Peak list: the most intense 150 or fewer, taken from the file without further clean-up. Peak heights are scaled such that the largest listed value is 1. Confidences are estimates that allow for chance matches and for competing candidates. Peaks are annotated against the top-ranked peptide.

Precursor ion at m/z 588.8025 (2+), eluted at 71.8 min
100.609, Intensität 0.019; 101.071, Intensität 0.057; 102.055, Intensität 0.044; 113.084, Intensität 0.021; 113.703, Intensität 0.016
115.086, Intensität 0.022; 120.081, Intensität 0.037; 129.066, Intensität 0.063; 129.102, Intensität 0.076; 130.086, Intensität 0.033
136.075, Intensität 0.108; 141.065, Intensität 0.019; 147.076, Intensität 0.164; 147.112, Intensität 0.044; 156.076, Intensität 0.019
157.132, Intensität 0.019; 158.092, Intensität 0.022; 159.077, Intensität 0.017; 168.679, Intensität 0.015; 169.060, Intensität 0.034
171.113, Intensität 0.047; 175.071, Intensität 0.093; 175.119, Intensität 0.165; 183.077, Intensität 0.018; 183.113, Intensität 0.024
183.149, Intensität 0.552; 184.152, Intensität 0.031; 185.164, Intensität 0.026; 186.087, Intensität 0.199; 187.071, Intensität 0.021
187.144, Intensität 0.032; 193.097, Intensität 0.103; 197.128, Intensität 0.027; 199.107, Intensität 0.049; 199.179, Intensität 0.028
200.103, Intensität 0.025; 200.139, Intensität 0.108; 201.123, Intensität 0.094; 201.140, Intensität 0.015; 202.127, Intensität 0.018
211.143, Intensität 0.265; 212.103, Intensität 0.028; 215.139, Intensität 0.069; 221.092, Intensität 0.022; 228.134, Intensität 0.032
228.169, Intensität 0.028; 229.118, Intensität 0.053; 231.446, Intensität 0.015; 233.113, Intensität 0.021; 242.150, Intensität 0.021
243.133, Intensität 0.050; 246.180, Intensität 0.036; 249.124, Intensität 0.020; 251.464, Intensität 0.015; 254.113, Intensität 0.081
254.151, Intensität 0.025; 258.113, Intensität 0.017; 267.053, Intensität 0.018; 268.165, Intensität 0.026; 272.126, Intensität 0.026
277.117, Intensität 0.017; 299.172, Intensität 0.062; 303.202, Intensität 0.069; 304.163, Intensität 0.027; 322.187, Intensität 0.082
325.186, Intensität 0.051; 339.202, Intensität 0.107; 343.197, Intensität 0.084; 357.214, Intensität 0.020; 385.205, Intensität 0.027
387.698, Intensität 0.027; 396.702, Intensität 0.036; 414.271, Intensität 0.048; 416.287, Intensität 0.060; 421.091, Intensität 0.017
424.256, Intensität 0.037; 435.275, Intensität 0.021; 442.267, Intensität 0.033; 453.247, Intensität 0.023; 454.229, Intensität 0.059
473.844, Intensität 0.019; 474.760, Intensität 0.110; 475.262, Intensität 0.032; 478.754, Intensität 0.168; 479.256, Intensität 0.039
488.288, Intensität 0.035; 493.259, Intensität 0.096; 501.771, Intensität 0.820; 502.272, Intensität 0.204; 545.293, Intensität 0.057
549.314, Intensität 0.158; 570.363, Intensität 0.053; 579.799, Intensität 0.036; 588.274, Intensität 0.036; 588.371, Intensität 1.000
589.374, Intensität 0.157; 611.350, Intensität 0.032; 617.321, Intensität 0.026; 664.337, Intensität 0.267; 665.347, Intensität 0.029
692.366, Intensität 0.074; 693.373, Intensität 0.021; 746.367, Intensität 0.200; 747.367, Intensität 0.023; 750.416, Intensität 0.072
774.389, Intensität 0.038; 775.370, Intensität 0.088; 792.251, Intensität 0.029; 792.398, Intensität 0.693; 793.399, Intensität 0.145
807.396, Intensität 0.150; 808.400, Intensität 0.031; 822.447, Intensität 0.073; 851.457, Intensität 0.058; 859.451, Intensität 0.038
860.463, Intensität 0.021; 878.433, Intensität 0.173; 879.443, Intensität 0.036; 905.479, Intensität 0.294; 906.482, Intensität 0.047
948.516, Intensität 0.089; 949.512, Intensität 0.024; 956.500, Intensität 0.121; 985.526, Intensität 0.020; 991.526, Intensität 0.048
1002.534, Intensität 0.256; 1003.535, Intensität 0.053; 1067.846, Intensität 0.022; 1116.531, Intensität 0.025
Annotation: 101.071 immonium Q | 120.081 immonium F | 147.076 a2+ | 158.092 y1-NH3+ | 175.071 b2+ | 175.119 y1+ | 183.149 internal PL-CO | 184.152 internal PL-CO M+1 | 200.139 internal NL-CO | 201.140 internal NL-CO M+1 | 211.143 internal PL | 228.134 internal NL | 242.150 internal LQ | 254.113 b3-H2O+ | 272.126 b3+ | 322.187 y2+ | 339.202 internal PLQ | 357.214 a4+ | 385.205 b4+ | 387.698 y6-H2O++ | 396.702 y6++ | 435.275 y3+ | 453.247 y7++ | 454.229 internal PLQD | 493.259 y8-NH3++ | 501.771 y8++ | 502.272 y8++ M+1 | 545.293 y9++ | 549.314 y4+ | 579.799 precursor-H2O++ | 664.337 y5+ | 665.347 y5+ M+1 | 774.389 y6-H2O+ | 775.370 y6-NH3+ | 792.398 y6+ | 793.399 y6+ M+1 | 905.479 y7+ | 906.482 y7+ M+1 | 1002.534 y8+ | 1003.535 y8+ M+1
Proposed peptide: SSPLQDNLFR
Estimated confidence: very high
Molecular formula: C51H81N15O17; Precursor mass error: -2.6 ppm; Matched intensity: 50%; Protein's organism: Marchantia polymorpha; Precursor neutral mass: 1175.590 Da

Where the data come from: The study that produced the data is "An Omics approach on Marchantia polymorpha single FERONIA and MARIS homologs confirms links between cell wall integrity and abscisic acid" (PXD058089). Sample: Marchantia polymorpha. Experimental condition: run type: fraction series; material: thallus with rhizoids; pooled conditions: Tak-1, Tak-2, Mpfer-1, Mpmri-1; extract: strong cation exchange fractionation; fraction: SCX fraction 6. Proteolytic enzyme: trypsin. For these measurements the instrument was Q Exactive Plus and fragmentation was done by HCD.